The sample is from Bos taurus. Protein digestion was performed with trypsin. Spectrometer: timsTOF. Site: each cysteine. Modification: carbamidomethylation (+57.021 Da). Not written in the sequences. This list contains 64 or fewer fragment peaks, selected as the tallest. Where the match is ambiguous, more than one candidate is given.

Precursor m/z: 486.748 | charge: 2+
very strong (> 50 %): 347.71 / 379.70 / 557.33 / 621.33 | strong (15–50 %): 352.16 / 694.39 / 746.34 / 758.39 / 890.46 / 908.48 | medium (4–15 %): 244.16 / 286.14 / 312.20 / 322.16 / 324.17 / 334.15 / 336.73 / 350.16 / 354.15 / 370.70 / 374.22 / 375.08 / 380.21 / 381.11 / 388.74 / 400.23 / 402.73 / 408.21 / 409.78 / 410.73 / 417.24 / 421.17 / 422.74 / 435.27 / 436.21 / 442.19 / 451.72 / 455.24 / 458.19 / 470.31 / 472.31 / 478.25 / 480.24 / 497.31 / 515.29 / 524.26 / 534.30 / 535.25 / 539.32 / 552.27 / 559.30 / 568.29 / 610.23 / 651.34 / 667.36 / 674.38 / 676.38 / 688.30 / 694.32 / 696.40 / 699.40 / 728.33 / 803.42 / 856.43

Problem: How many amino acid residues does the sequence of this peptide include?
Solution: Peptide length = 8 residues.

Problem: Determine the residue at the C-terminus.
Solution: The residue is arginine (R).

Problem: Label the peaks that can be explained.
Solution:
y2 322.16
y4 534.30
y5 621.33
y6 758.39
y6++ 379.70
b3 352.16
b5 552.27
b6 651.34
y5-CH4SO 557.33
y6-CH4SO 694.39
y6-H2O++ 370.70
b3-H2O 334.15
b4-H2O 421.17
parent-NH3++ 478.25

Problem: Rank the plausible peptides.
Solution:
#1 DVHSLVM(ox)R, 99%